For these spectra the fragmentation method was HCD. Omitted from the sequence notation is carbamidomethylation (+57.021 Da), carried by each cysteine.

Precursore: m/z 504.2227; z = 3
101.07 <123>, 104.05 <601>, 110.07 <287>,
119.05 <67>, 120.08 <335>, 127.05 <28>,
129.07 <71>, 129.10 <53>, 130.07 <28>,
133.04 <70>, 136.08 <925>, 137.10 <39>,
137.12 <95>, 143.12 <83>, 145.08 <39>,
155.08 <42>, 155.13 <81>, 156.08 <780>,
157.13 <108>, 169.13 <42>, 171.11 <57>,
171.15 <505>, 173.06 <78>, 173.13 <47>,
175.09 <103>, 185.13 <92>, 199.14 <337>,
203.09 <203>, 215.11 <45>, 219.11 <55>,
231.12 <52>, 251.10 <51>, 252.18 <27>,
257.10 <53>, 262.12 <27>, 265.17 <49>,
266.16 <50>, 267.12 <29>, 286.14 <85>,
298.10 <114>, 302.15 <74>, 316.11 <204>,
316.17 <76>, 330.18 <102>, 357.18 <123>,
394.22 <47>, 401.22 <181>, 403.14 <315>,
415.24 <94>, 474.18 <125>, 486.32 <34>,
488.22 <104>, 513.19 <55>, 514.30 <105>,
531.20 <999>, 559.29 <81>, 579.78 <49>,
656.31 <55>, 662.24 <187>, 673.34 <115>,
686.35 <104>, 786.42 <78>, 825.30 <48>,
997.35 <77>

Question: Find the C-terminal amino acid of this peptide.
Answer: Histidine, symbol H.

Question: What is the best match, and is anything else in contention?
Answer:
1. VVMALGDYMGASCH: almost certain, 99%

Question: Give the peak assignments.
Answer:
156.08 → y1
316.11 → y2
403.14 → y3
474.18 → y4
531.20 → y5
662.24 → y6
825.30 → y7
997.35 → y9
199.14 → b2
330.18 → b3
401.22 → b4
514.30 → b5
686.35 → b7
298.10 → y2-18
513.19 → y5-18
257.10 → y5-18(2+)
171.15 → a2
101.07 → int. GA-28
129.07 → int. GA
143.12 → int. LG-28
157.13 → int. AL-28
171.11 → int. LG
173.06 → int. GD
175.09 → int. MA-28
185.13 → int. AL
203.09 → int. MA
231.12 → int. VM
286.14 → int. LGD
302.15 → int. VMA
316.17 → int. MAL
357.18 → int. ALGD
415.24 → int. VMAL
104.05 → imm M
110.07 → imm H
133.04 → imm C(cam)
136.08 → imm Y

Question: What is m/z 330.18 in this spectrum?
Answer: The signal at m/z 330.18 is annotated b3: the first 3 residues (VVM), charge 1+.

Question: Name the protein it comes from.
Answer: Eukaryotic initiation factor 4A-I (EIF4A1, P60842), residues 119 to 132.

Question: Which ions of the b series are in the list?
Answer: b2, b3, b4, b5 and b7.

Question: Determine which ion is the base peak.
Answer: Ion y5 is the peak at m/z 531.20: the last 5 residues (GASCH), charge 1+.